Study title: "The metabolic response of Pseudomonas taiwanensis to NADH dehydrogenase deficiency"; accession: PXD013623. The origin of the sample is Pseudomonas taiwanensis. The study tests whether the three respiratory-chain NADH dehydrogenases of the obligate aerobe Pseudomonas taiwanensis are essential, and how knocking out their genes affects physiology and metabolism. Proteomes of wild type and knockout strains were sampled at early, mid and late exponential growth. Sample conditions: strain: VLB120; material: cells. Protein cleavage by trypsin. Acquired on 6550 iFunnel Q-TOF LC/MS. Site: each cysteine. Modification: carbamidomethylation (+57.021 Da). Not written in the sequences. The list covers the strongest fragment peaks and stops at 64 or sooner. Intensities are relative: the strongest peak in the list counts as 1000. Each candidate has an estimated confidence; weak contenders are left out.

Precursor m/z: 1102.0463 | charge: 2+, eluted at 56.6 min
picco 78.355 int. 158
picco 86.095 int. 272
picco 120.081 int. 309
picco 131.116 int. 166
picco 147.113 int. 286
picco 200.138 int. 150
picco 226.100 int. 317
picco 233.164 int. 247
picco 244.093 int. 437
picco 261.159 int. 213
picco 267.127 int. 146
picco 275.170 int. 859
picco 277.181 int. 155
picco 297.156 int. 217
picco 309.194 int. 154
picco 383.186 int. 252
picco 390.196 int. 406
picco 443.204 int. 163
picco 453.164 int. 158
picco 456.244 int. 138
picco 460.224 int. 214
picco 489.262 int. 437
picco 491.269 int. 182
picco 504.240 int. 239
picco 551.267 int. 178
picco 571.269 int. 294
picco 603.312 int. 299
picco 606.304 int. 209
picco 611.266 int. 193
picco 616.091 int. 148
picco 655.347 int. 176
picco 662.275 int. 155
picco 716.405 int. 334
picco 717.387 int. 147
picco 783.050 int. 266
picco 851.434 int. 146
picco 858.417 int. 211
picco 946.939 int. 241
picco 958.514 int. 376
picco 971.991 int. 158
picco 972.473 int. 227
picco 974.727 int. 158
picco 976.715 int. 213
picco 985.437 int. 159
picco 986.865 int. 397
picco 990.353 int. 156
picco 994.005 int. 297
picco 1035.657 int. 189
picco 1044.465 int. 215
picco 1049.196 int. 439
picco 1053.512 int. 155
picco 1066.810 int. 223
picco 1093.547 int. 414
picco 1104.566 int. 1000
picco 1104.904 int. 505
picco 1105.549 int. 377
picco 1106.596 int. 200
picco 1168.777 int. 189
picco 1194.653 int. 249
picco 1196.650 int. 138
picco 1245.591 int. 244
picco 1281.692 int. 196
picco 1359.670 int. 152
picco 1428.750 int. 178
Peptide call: LFENEAAFSHVIELNVDGAK 0.99
PTMs: none
Calculated monoisotopic mass: 2202.0957 Da
Share of listed intensity explained: 40%
Bonds covered: 12 of 19
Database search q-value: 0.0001
Taxon: Pseudomonas taiwanensis
Stretches of unproven order: L1-F2, E5-A7, H10-V11, I12-E13, V16-D17, G18-A19
Assigned peaks:
86.095 Imm-L/I
120.081 Imm-F
147.113 y1
200.138 y2-H2O
233.164 a2
244.093 int DGA
261.159 b2
275.170 y3
390.196 b3
443.204 int AFSH
456.244 int ELNV
489.262 y5
504.240 b4
603.312 y6
716.405 y7
958.514 y9
971.991 y18++
1093.547 p-NH3++
1194.653 y11
1245.591 b11
1281.692 y12
1428.750 y13